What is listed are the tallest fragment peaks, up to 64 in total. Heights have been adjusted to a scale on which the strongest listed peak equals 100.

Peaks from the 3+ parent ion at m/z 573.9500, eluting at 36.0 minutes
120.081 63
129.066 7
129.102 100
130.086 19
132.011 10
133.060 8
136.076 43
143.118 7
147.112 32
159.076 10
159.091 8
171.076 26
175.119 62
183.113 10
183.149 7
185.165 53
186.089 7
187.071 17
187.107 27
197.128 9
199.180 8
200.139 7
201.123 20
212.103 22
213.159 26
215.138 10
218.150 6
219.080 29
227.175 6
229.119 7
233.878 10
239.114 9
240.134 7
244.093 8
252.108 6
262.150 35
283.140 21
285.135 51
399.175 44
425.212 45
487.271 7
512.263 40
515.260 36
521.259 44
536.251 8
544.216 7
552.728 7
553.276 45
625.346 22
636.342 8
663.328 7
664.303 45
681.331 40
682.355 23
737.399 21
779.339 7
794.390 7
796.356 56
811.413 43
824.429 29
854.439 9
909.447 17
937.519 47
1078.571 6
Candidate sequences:
1) FHNLLGEIDQQYSR: 90%
Modifications: none
Calculated mass: 1718.8376 Da
Explained intensity: 53%
Cleavages seen: 12 of 13
Measured neutral mass: 1718.828 Da
Order not shown by the fragments: F1-H2
Peak identities:
ion	m/z
immonium F	120.081
immonium Y	136.076
internal-GE-CO	159.076
y1	175.119
internal-GE	187.071
internal-LL-CO	199.180
internal-ID-CO	201.123
internal-LL	227.175
internal-ID	229.119
internal-DQ	244.093
internal-HN	252.108
y2	262.150
b2	285.135
b3	399.175
y3	425.212
b4	512.263
y4-NH3	536.251
y4	553.276
b5	625.346
y5-H2O	663.328
y5-NH3	664.303
y5	681.331
b6	682.355
y6-NH3	779.339
b7-NH3	794.390
y6	796.356
b7	811.413
y7	909.447

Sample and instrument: The sample was prepared from Homo sapiens. Conditions of this sample: material: lung tissue; clinical group: lung squamous cell carcinoma tumor; method: label-free LC-MS/MS, Q Exactive, basic reversed-phase fractionation; fraction: bRPLC fraction 02. Dissociation method: HCD.